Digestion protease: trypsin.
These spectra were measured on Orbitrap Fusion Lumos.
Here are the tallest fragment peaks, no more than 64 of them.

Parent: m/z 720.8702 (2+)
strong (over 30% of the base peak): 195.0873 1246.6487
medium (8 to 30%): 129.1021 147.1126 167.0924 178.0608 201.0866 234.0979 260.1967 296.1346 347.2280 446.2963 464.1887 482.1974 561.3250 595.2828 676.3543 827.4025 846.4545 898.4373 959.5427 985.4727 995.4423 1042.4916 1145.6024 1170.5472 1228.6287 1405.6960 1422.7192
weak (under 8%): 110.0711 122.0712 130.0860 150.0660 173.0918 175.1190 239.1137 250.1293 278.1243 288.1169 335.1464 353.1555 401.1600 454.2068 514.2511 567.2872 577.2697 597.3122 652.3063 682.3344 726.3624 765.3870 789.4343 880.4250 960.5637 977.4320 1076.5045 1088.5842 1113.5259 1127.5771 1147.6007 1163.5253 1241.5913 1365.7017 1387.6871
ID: GHTGEIGLDDVSLK
Certainty: 99%
Competing matches: none close
Modified residues: none; Formula: C61H101N17O23; Theoretical neutral mass: 1439.7256 Da; Precursor mass error: +0.2 ppm; Observed mass: 1439.726 Da
Fragment ions: 110.0711 = immonium H | 129.1021 = y(1)-H2O | 130.0860 = y(1)-NH3 | 147.1126 = y(1) | 167.0924 = a(2) | 195.0873 = b(2) | 239.1137 = internal HT | 260.1967 = y(2) | 278.1243 = b(3)-H2O | 288.1169 = internal TGE | 296.1346 = b(3) | 335.1464 = b(4)-H2O | 347.2280 = y(3) | 353.1555 = b(4) | 446.2963 = y(4) | 454.2068 = a(5) | 464.1887 = b(5)-H2O | 482.1974 = b(5) | 561.3250 = y(5) | 567.2872 = a(6) | 577.2697 = b(6)-H2O | 595.2828 = b(6) | 652.3063 = b(7) | 676.3543 = y(6) | 765.3870 = b(8) | 789.4343 = y(7) | 846.4545 = y(8) | 959.5427 = y(9) | 977.4320 = b(10)-H2O | 995.4423 = b(10) | 1076.5045 = b(11)-H2O | 1088.5842 = y(10) | 1145.6024 = y(11) | 1163.5253 = b(12)-H2O | 1246.6487 = y(12) | 1365.7017 = y(13)-H2O